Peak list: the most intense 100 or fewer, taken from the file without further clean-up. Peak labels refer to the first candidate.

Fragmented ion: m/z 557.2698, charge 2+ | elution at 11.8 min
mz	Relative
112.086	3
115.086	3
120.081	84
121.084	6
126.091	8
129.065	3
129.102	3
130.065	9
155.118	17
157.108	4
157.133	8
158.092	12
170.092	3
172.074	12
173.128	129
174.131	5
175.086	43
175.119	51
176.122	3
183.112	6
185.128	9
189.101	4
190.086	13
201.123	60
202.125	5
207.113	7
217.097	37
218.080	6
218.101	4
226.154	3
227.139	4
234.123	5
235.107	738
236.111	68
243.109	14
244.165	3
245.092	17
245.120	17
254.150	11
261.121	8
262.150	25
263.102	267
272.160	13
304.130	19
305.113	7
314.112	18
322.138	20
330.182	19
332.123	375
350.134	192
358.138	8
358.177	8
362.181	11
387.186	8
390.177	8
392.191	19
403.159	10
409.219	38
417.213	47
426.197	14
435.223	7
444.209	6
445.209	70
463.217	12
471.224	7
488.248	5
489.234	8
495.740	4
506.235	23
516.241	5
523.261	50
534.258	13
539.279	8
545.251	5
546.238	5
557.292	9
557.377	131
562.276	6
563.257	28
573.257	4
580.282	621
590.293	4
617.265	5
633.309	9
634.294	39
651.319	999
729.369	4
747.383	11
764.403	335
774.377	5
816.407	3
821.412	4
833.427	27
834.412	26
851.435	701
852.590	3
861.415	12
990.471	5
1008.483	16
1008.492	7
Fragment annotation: y1 = 175.12; y2 = 262.15; y3 = 409.22; y4 = 523.26; y5 = 580.28; y6 = 651.32; y7 = 764.40; y8 = 851.44; b2 = 263.10; b3 = 350.13; b4 = 463.22; b5 = 534.26; y1-18 = 157.11; y1-17 = 158.09; y3-17 = 392.19; y4-17 = 506.24; y5-18 = 562.28; y5-17 = 563.26; y6-18 = 633.31; y6-17 = 634.29; y7-17 = 747.38; y8-18 = 833.43; y8-17 = 834.41; y8-18^2 = 417.21; b2-18 = 245.09; b3-18 = 332.12; b4-18 = 445.21; b5-18 = 516.24; a2 = 235.11; a3 = 322.14; a4 = 435.22; int. AG = 129.07; int. LA-28 = 157.13; int. SL-28 = 173.13; int. SL-18 = 183.11; int. LA = 185.13; int. SL = 201.12; int. AGN = 243.11; int. SLA-18 = 254.15; int. SLA = 272.16; int. AGNF = 390.18; immonium R-17 = 112.09; immonium F = 120.08; immonium F isotope = 121.08; int. SL-28 isotope = 174.13; y1 isotope = 176.12; int. SL isotope = 202.13; a2 isotope = 236.11
Suggested sequence: DFSLAGNFSR (very high)
PTMs: none
Formula: C49H72N14O16
Theoretical neutral mass: 1112.5251 Da
Error: -0.0 ppm
Bond coverage: 8 of 9
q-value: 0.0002
Precursor neutral mass: 1112.525 Da

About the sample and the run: The proteins were cleaved with trypsin. Data were collected on Orbitrap Fusion Lumos.